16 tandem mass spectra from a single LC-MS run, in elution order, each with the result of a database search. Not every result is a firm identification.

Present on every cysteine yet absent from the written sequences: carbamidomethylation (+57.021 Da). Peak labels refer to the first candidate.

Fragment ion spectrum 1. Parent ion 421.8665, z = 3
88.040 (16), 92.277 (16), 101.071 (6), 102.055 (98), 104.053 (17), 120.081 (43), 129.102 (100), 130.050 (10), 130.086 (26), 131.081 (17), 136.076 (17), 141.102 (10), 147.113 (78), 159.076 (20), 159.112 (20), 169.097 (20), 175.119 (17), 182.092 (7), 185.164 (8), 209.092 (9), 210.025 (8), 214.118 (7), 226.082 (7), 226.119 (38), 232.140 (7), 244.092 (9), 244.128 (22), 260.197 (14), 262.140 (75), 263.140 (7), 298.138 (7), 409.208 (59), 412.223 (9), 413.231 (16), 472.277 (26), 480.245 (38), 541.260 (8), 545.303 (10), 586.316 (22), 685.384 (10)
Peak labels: no ion series assigned
Best candidate: unassigned
Observed mass: 1262.578 Da

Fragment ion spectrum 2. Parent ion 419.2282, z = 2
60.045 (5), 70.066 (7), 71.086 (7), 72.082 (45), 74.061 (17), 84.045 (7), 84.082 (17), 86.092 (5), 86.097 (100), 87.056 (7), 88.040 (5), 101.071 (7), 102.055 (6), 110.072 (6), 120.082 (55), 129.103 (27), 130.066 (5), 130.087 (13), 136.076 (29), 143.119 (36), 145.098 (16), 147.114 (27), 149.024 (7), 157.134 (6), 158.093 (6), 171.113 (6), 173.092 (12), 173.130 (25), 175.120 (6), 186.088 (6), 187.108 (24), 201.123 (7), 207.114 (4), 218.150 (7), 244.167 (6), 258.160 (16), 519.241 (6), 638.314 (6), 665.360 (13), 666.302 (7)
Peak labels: no ion series assigned
Best candidate: none found
Observed mass: 836.442 Da

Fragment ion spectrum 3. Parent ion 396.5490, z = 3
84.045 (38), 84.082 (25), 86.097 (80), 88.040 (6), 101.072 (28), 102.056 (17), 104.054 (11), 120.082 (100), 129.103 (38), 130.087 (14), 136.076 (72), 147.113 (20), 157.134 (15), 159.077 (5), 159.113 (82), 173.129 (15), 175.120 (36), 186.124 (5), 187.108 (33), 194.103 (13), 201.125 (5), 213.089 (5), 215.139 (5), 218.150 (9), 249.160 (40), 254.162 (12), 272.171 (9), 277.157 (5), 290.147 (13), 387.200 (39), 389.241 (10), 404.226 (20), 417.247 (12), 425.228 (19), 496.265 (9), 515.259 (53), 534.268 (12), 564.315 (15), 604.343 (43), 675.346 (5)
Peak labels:
84.05 imm Q-NH3
84.08 imm K-NH3
101.07 imm Q
120.08 imm F
129.10 y1-H2O
130.09 y1-NH3
147.11 y1
201.13 y2-NH3
218.15 y2
254.16 b2
417.25 y4
425.23 b4
496.27 b5
564.32 y5
675.35 y6-NH3
Best candidate: RPNGAQFAQAK, 95%
Mods: none | Observed mass: 1186.625 Da

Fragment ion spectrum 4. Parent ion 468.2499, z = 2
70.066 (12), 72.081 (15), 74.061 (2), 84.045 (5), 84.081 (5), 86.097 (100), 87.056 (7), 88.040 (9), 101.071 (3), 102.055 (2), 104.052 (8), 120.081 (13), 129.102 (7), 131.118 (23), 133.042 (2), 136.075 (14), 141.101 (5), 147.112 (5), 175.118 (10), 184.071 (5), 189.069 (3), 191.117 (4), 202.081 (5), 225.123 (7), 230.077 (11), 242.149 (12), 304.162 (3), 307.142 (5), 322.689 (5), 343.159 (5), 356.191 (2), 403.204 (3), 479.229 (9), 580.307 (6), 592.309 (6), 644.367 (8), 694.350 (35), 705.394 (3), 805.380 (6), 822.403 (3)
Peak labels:
84.05 imm E-H2O
86.10 imm L/I
87.06 imm N
101.07 imm Q
102.06 imm E
136.08 imm Y
175.12 y1
225.12 b2-NH3
242.15 b2
304.16 y2
356.19 b3
580.31 y4
694.35 y5
805.38 y6-NH3
822.40 y6
Best candidate: LQNLYER, 80% or another sequence or form, 20%
Observed mass: 934.485 Da

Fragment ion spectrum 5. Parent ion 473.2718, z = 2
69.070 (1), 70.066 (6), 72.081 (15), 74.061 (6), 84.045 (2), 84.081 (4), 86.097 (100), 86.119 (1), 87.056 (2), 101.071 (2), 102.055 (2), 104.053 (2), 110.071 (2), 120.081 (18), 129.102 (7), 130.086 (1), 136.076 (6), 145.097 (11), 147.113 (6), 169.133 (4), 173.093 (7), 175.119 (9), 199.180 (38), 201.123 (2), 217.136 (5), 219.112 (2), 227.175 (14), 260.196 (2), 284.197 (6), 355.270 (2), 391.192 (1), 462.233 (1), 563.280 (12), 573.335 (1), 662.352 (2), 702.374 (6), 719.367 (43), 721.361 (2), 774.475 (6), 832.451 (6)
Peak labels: no ion series assigned
Best candidate: none found
Observed mass: 944.529 Da

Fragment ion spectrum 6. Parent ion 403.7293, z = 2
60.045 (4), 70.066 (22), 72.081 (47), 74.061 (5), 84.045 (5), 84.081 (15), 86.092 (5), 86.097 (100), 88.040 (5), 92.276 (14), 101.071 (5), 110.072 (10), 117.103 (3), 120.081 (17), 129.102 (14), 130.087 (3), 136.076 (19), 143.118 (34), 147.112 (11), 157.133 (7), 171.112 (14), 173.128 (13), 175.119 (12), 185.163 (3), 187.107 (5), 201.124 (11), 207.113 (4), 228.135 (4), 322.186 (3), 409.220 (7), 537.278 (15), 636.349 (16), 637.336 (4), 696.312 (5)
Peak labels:
60.05 imm S
72.08 imm V
84.05 imm Q-NH3
86.10 imm L/I
101.07 imm Q
120.08 imm F
143.12 a2
171.11 b2
175.12 y1
228.14 int(VQ)
322.19 y2
409.22 y3
537.28 y4
636.35 y5
Best candidate: GIVQSFR, 80% or another sequence or form, 20%
Observed mass: 805.444 Da

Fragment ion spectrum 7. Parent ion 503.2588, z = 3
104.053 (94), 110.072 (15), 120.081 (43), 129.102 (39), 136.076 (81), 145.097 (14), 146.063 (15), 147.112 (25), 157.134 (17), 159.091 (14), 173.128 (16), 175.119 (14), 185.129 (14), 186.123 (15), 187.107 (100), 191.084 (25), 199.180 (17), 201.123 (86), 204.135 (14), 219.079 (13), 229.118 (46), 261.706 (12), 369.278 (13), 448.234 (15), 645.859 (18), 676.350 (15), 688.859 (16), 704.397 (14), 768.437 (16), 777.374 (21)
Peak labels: no ion series assigned
Best candidate: no reliable match
Observed mass: 1506.755 Da

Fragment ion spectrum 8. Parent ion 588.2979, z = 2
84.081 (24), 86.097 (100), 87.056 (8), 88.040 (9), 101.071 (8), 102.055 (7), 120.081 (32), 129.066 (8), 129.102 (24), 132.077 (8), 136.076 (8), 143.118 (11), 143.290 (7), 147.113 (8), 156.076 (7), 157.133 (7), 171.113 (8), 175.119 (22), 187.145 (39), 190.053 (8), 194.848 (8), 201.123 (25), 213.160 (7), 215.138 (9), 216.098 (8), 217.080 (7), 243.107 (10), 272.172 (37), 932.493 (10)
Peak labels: no ion series assigned
Best candidate: unassigned
Observed mass: 1174.581 Da

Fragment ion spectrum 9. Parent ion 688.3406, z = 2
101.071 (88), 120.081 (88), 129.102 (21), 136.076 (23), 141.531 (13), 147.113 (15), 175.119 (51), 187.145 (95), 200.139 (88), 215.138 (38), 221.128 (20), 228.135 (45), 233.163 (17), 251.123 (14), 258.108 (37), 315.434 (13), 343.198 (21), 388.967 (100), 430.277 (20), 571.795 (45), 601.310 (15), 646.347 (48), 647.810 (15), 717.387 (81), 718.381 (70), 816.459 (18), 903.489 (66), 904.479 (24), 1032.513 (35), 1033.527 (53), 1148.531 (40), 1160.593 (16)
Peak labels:
175.12 y1
200.14 a2
228.14 b2
718.38 y6
1033.53 y9
1148.53 y10
Best candidate: NLDDTVTDDVLR, 70% or another sequence or form, 30%
Observed mass: 1374.667 Da
Another precursor seems to contribute: TLQESVASELAAR (2+, m/z 687.86): b2 215.14, b3 343.20, y4 430.28, y7 717.39, y8 816.46, y9 903.49, y11 1160.59

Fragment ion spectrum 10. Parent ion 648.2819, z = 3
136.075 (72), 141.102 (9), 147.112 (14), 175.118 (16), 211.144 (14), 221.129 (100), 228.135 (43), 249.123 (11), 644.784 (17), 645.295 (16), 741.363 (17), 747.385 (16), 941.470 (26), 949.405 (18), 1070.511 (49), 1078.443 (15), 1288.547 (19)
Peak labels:
136.08 imm Y
147.11 y1
211.14 int(PL)
221.13 a2
249.12 b2
644.78 y10++
949.41 y7
1078.44 y8
1288.55 y10
Best candidate: TFEYNPLEDEEEHYK, 90%
Mods: none | Observed mass: 1941.824 Da

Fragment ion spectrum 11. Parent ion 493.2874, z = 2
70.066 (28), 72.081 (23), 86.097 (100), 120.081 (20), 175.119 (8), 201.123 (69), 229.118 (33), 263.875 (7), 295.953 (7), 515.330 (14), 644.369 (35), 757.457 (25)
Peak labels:
86.10 imm L/I
175.12 y1
201.12 a2
229.12 b2
515.33 y4
644.37 y5
757.46 y6
Best candidate: DIIEILNR, 90%
Mods: none | Observed mass: 984.560 Da

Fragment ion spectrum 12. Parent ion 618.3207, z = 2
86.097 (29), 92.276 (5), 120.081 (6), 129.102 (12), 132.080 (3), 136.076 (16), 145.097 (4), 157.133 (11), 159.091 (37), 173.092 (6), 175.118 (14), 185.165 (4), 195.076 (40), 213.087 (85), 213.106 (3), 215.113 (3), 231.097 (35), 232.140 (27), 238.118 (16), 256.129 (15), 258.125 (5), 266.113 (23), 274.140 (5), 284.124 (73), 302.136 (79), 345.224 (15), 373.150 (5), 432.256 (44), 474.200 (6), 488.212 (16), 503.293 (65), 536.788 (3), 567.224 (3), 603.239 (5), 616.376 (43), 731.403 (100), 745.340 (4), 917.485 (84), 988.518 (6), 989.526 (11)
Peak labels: no ion series assigned
Best candidate: unknown
Observed mass: 1234.627 Da

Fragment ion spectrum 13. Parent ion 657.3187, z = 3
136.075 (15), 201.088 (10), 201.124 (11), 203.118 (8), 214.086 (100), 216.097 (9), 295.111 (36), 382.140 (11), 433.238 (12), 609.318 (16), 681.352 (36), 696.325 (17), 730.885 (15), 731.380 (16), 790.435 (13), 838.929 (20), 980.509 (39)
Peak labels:
295.11 b2
382.14 b3
433.24 y5
681.35 y7
730.89 y14++
731.38 y14++ isotope
980.51 y10
Best candidate: FM[Oxidation]SQPFHVAEVFTGTAGK, 90%
Mods: oxidation on M2 | Observed mass: 1968.934 Da

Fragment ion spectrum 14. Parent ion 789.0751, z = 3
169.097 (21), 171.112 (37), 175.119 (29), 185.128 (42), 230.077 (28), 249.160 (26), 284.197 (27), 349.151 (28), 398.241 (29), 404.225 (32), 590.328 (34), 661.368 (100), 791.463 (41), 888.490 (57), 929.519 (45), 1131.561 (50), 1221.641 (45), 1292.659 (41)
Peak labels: no ion series assigned
Best candidate: no confident match
Observed mass: 2364.203 Da

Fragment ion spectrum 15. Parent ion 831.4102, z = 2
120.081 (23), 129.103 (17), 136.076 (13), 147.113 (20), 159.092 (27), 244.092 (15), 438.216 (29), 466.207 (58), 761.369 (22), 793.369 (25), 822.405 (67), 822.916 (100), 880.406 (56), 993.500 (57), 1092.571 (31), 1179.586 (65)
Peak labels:
129.10 y1-H2O
147.11 y1
159.09 imm W
466.21 b4-NH3
793.37 y7
822.41 prec-H2O++
822.92 prec-NH3++
880.41 y8
993.50 y9
1092.57 y10
1179.59 y11
Best candidate: QPAWSVLSSMEEAVK, 90%
Mods: none | Observed mass: 1660.806 Da

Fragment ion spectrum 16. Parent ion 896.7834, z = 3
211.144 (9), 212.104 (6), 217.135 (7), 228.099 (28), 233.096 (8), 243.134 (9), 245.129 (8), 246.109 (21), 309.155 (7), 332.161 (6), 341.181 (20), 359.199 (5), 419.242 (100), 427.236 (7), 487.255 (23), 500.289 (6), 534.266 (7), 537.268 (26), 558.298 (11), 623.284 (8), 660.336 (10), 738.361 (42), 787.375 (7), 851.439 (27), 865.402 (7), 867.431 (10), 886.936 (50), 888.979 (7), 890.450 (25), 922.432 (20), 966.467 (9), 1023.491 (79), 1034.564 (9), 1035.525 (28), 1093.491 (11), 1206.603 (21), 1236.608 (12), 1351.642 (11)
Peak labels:
211.14 int(LP)
212.10 int(PN)
217.14 int(PF-CO)
228.10 b3-H2O
243.13 int(LE)
245.13 int(PF)
246.11 b3
309.16 int(PPN)
332.16 y5-H2O++
341.18 b4-H2O
359.20 b4
419.24 y3
487.26 int(PFLE)
534.27 y4
537.27 int(PPNLD)
738.36 y6
851.44 y7
886.94 y17++
966.47 y8
1023.49 y9
1206.60 b12-H2O
1236.61 y12
1351.64 y13
Best candidate: SASLPFLEAPPNLDGGVGDLGFDPFR, 90%
Mods: none | Observed mass: 2687.328 Da

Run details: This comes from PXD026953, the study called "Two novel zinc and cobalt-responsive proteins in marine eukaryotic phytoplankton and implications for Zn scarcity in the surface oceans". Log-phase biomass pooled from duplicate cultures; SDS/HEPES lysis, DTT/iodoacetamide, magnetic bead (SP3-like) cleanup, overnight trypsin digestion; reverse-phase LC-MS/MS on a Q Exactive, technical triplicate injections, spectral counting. Recorded for this sample: organism: Thalassiosira pseudonana; strain: CCMP1335; material: whole cells; treatment: zinc added (no cobalt); time: log phase; medium: EDTA-buffered trace metal seawater medium. Proteins were proteolysed with trypsin. The spectra were recorded on Q Exactive.